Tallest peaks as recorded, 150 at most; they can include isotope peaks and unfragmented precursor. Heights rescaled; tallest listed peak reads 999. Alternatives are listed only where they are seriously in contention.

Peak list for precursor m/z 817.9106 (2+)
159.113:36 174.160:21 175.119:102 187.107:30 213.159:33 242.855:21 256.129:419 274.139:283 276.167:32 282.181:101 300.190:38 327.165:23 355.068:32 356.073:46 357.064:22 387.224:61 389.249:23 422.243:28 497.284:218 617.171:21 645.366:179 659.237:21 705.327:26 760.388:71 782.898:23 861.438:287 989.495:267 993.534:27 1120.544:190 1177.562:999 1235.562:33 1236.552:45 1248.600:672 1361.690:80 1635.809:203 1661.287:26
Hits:
1) SSVLAGMQTDQQLTR	almost certain
Chemical formula: C66H115N21O25S; Calculated monoisotopic mass: 1633.8094 Da; Precursor error: -1.7 ppm; Explained intensity: 82%; Backbone bonds with an ion: 11 of 14; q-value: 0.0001; Order not shown by the fragments: S1-V3
Identified fragments: 175.119: y1, 276.167: y2, 389.249: y3, 645.366: y5, 760.388: y6, 861.438: y7, 989.495: y8, 1120.544: y9, 1177.562: y10, 1248.600: y11, 1361.690: y12, 274.139: b3, 387.224: b4, 256.129: b3-H2O, 159.113: internal-SV-CO, 187.107: internal-SV, 213.159: internal-VL, 282.181: internal-SVL-H2O, 300.190: internal-SVL

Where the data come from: The sample was taken from Caenorhabditis elegans. Sample conditions: material: whole worm lysate, RNA bait pulldown; time: gravid adult; medium: NGM plates with E. coli HB101. Digestion was done with trypsin. The mass spectrometer used for acquisition was Q Exactive. Fragments with a clear isotope pattern were recalculated as singly charged ions.